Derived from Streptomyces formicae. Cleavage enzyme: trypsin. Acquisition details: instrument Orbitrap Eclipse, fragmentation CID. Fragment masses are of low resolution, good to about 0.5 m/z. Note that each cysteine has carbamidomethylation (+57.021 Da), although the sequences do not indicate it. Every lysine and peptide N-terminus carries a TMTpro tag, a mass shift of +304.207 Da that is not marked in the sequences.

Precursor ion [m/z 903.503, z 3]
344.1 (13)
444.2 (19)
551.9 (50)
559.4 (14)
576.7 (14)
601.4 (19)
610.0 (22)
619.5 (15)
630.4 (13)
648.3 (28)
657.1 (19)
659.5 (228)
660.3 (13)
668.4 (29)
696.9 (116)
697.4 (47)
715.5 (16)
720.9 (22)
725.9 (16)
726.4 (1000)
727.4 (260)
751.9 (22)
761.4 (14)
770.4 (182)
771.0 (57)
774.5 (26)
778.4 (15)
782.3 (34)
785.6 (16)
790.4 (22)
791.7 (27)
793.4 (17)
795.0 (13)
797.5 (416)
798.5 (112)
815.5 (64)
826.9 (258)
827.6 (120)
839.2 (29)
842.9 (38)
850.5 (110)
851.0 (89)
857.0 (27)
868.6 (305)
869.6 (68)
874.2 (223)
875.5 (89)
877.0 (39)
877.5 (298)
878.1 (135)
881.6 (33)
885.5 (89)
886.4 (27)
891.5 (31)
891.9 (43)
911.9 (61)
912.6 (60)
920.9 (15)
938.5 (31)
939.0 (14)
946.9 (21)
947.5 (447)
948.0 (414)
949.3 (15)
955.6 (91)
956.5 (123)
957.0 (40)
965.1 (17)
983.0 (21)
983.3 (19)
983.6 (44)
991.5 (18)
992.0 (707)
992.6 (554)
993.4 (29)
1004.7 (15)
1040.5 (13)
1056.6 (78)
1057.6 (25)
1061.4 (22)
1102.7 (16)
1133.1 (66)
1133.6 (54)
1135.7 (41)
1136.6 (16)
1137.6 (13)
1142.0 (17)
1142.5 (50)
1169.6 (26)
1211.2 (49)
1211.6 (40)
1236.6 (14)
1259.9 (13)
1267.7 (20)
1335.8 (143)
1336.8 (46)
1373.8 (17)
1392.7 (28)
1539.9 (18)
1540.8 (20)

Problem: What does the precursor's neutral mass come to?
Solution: First m/z − 1.00728, then × 3: 2707.487 Da.

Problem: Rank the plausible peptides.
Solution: GALLDTPYTVGFLTSAAPNAGVIR
Conf.: high
Runners-up: none found

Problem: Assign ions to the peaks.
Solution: 726.4 (y7), 992.0 (b17(2+)), 947.5 (b16-H2O(2+)), 797.5 (y8), 868.6 (y9), 877.5 (b14(2+)), 727.4 (y7 13C), 826.9 (b13(2+)), 659.5 (b4), 770.4 (b12(2+)), 1335.8 (b10), 956.5 (b16(2+)), 696.9 (b11(2+)), 798.5 (y8 13C), 850.5 (y9-H2O), 955.6 (y10), 875.5 (b6), 1056.6 (y11), 869.6 (y9 13C), 1133.1 (b20(2+)), 1211.2 (b22(2+)), 1336.8 (b10 13C), 1135.7 (b8), 938.5 (y10-NH3), 1392.7 (b11), 774.5 (b5), 1169.6 (y12), 1057.6 (y11 13C), 1540.8 (b12 13C), 1539.9 (b12), 1373.8 (y14), 1136.6 (b8 13C), 660.3 (b4 13C)

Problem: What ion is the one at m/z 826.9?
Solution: m/z 826.9, ion b13(2+), the first 13 residues (GALLDTPYTVGFL), charge 2+.

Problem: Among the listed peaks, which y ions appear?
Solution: y7, y8, y9, y10, y11, y12 and y14.

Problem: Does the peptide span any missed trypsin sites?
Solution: Zero missed sites.